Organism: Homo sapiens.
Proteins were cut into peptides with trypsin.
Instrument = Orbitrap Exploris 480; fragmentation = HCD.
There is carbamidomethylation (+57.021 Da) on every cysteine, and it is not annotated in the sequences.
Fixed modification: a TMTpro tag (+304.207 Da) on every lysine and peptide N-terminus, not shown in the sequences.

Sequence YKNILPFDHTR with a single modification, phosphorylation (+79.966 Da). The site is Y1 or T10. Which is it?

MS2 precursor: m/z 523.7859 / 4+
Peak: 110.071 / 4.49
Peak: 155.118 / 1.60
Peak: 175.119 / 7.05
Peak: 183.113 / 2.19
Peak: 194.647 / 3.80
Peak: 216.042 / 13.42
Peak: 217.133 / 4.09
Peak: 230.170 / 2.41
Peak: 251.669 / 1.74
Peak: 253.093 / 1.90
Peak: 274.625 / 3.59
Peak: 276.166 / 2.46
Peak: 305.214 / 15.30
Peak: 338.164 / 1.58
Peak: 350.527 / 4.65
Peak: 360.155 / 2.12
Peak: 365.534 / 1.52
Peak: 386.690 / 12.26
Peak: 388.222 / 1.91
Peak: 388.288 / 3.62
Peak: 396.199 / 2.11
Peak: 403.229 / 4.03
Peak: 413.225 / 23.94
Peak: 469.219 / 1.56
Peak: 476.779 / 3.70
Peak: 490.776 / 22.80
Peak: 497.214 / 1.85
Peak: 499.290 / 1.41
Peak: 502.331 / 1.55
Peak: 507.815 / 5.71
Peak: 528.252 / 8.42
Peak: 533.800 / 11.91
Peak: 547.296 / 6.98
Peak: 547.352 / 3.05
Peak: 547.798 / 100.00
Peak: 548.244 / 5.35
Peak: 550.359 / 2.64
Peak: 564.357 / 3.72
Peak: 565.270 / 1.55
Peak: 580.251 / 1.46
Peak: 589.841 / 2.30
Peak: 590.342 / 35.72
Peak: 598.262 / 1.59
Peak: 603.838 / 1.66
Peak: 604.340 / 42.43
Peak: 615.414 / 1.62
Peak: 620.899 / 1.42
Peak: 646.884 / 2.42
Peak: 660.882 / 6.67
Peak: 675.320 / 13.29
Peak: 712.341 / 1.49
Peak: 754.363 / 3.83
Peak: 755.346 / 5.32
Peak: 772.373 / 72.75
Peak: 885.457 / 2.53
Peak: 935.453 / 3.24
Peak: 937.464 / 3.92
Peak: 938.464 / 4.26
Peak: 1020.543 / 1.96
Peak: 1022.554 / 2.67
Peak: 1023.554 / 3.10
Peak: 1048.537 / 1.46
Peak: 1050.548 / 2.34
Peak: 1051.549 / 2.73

Fits Y1, not T10: y3 at 413.225, b4 2+ at 604.340 and y6 at 772.373. The modification resides on Y1; written in full, Y(ph)KNILPFDHTR.

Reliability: confident
Ions assigned:
175.119: y1
276.166: y2
413.225: y3
528.252: y4
675.320: y5
338.164: y5 2+
772.373: y6
386.690: y6 2+
885.457: y7
548.244: b1
490.776: b2 2+
547.798: b3 2+
604.340: b4 2+
660.882: b5 2+
396.199: y3-NH3
754.363: y6-H2O
755.346: y6-NH3
499.290: precursor-H3PO4 4+
253.093: internal DH
360.155: internal PFD
497.214: internal PFDH
547.352: internal KN
598.262: internal PFDHT
110.071: imm H
216.042: imm Y(ph)
305.214: tag ion